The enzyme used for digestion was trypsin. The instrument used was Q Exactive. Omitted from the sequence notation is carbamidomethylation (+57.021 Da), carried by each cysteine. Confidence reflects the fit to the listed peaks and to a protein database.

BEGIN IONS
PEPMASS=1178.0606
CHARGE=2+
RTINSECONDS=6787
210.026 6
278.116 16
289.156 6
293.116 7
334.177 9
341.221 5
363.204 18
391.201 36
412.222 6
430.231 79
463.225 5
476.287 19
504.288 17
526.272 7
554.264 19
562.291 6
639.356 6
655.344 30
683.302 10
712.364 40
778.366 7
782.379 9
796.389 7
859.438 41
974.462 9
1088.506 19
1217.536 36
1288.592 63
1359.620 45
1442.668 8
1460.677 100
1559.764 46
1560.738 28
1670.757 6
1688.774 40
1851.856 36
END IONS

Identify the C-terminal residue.
K = lysine.

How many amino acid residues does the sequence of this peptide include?
It has 22 residues.

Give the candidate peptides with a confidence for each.
IGYGLYEVTAAENDFGPQPGEK
Chance of being right: 99%

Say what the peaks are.
y4 (430.23); y6 (655.34); y7 (712.36); y8 (859.44); y9 (974.46); y10 (1088.51); y11 (1217.54); y12 (1288.59); y13 (1359.62); y14 (1460.68); y15 (1559.76); y16 (1688.77); y17 (1851.86); b3 (334.18); b4 (391.20); b5 (504.29); b7 (796.39); y4-H2O (412.22); y14-H2O (1442.67); y16-H2O (1670.76); b7-H2O (778.37); a4 (363.20); a5 (476.29); internal GYG (278.12); internal YE (293.12)

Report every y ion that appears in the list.
y4, y6, y7, y8, y9, y10, y11, y12, y13, y14, y15, y16 and y17.

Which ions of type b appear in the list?
b3, b4, b5 and b7.